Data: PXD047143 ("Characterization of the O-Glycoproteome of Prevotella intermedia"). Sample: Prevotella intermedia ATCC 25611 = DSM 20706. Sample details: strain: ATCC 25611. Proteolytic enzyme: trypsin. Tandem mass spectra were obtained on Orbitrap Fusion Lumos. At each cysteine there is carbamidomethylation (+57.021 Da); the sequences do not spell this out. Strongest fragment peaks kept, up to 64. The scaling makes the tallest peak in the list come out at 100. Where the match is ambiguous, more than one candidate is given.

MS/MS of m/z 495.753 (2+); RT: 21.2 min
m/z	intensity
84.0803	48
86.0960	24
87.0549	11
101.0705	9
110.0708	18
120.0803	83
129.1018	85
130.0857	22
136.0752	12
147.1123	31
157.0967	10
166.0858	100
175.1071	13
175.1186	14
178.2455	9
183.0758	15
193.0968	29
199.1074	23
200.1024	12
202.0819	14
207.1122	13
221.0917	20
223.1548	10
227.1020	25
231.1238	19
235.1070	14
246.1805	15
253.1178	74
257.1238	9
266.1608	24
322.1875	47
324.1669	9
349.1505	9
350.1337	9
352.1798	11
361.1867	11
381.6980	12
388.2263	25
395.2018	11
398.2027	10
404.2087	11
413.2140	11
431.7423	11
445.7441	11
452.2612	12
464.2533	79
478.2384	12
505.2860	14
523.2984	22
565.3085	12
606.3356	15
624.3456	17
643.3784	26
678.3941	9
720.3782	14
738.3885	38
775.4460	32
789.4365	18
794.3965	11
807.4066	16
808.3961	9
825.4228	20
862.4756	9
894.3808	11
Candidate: KHSVATNSF [99%]
Mods: none
Molecular formula: C43H67N13O14
Explained intensity: 44%
Bond coverage: 6 of 8
Termini: one end was not made by the enzyme
Identified fragments: 84.08: imm. K-NH3, 87.05: imm. N, 110.07: imm. H, 120.08: imm. F, 166.09: y1+, 235.11: y2-H2O+, 253.12: y2+, 266.16: b2+, 324.17: internal HSV, 349.15: y3-H2O+, 350.13: y3-NH3+, 361.19: b7-NH3++, 395.20: internal HSVA, 404.21: b8-H2O++, 413.21: b8++, 452.26: b4+, 505.29: b5-H2O+, 523.30: b5+, 606.34: b6-H2O+, 624.35: b6+, 720.38: b7-H2O+, 738.39: b7+, 807.41: b8-H2O+, 808.40: b8-NH3+, 825.42: b8+